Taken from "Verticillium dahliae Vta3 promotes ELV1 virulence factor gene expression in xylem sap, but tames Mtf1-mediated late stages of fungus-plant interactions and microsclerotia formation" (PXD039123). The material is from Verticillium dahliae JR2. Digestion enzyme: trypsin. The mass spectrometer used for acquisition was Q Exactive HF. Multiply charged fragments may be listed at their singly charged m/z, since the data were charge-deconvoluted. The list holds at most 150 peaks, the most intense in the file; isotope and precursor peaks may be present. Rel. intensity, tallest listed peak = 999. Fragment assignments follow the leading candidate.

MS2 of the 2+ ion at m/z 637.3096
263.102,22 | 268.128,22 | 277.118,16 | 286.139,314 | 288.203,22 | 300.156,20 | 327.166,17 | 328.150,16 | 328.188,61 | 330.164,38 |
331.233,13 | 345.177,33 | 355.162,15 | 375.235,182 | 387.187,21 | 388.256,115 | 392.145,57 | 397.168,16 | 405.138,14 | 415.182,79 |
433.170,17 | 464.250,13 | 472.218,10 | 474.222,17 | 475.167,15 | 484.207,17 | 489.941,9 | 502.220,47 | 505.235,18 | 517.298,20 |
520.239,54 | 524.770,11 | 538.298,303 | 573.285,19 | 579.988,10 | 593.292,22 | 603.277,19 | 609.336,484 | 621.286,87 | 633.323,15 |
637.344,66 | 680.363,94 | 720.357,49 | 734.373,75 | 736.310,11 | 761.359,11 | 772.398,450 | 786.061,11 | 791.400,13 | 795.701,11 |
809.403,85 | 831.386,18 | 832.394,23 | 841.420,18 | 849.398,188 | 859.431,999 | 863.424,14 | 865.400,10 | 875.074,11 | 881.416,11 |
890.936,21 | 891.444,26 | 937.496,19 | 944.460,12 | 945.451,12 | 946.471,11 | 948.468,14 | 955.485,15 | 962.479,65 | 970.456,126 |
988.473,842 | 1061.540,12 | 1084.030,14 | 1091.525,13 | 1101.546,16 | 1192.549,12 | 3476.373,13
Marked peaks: 268.128 is b3-H2O, 286.139 is b3, 288.203 is y2, 300.156 is internal GLE, 330.164 is internal LES, 375.235 is y3, 387.187 is a4, 397.168 is b4-H2O, 415.182 is b4, 484.207 is b5-H2O, 538.298 is y4, 609.336 is y5, 736.310 is b7, 772.398 is y6, 841.420 is y7-H2O, 859.431 is y7, 970.456 is y8-H2O, 988.473 is y8
First choice: N[Deamidated]GLESYAYSLR [confident, 98%]
Mods: deamidation on N1
Formula: C56H84N14O20
Mass error: +4.7 ppm
Share of listed intensity explained: 69%
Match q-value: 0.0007
Protein: Hsp70-like protein (BJF96_g302, A0A2J8E5I6)
Protein positions: 542-552
Organism: Verticillium dahliae
Measured neutral mass: 1272.605 Da